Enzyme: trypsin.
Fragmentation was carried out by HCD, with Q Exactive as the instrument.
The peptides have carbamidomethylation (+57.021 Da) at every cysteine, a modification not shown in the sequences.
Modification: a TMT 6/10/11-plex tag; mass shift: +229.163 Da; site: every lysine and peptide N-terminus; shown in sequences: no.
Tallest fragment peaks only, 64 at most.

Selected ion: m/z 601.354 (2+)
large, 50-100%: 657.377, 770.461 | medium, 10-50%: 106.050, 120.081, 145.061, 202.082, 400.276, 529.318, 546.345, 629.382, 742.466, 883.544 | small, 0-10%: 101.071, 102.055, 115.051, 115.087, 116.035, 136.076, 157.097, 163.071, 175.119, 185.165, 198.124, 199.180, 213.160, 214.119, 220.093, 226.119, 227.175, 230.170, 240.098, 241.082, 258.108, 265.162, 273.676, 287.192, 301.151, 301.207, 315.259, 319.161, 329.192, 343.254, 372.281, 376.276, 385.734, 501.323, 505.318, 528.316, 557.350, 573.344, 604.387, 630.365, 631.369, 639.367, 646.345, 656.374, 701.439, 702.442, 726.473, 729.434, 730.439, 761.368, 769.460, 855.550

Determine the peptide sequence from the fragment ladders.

A precursor at m/z 601.354 with charge 2+ means a neutral mass of 1200.693 Da.

y series read C-terminus first; origin at water plus a proton (19.018):
y1 106.050: +87.032 = S
y2 163.071: +57.021 = G
y3 220.093: +57.022 = G
y4 319.161: +99.068 = V
Beyond the last y ion, up to the whole peptide (MH+): 882.54 = an unread stretch

Stepping through the b ions from the N-terminus, beginning from a proton (1.007):
b1 287.192: +286.185 = G with the terminal +229.16
b2 400.276: +113.084 = L/I
b3 529.318: +129.042 = E
b4 657.377: +128.059 = Q
b5 770.461: +113.084 = L/I
b6 883.544: +113.083 = L/I

The matched peptide is GLEQLLVGGS, calculated mass 1200.692 Da. These steps cannot tell L from I.

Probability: 99%
Annotation: 101.071: imm. Q | 102.055: imm. E | 106.050: y1 | 115.051: internal-GG | 145.061: y2-H2O | 157.097: internal-VG | 163.071: y2 | 185.165: internal-LV-CO | 199.180: internal-LL-CO | 202.082: y3-H2O | 213.160: internal-LV | 214.119: internal-VGG | 220.093: y3 | 227.175: internal-LL | 230.170: whole tag | 240.098: internal-EQ-H2O | 258.108: internal-EQ | 287.192: b1 | 301.151: y4-H2O | 319.161: y4 | 372.281: a2 | 400.276: b2 | 501.323: a3 | 529.318: b3 | 629.382: a4 | 639.367: b4-H2O | 657.377: b4 | 742.466: a5 | 770.461: b5 | 855.550: a6 | 883.544: b6